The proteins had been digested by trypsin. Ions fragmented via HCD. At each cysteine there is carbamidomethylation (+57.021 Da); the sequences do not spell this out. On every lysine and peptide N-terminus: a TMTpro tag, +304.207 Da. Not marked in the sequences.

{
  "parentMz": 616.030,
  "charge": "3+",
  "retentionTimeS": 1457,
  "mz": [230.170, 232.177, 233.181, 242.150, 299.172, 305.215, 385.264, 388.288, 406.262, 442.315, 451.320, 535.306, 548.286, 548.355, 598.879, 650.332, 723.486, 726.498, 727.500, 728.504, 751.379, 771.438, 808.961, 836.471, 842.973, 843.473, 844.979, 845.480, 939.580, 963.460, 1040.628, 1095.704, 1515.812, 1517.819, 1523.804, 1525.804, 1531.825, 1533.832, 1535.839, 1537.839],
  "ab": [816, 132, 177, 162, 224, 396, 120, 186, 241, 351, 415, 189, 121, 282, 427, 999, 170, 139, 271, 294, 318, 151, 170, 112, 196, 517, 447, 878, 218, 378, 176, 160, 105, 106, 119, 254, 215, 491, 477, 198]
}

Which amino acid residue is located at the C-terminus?
It is lysine (K).

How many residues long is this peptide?
Residues: 8.

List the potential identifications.
TEDTPDKK, probability 99%

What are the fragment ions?
305.22 [intact tag] | 406.26 [b1] | 442.32 [y2++] | 451.32 [y1] | 535.31 [b2] | 548.36 [y4++] | 598.88 [y5++] | 650.33 [b3] | 751.38 [b4] | 963.46 [b6] | 1095.70 [y4]

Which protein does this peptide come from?
Nuclear pore complex protein Nup50 (NUP50, Q9UKX7, Homo sapiens), residues 243 to 250.

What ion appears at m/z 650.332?
The ion observed at m/z 650.332 is b3. It represents the first 3 residues (TED), charge 1+.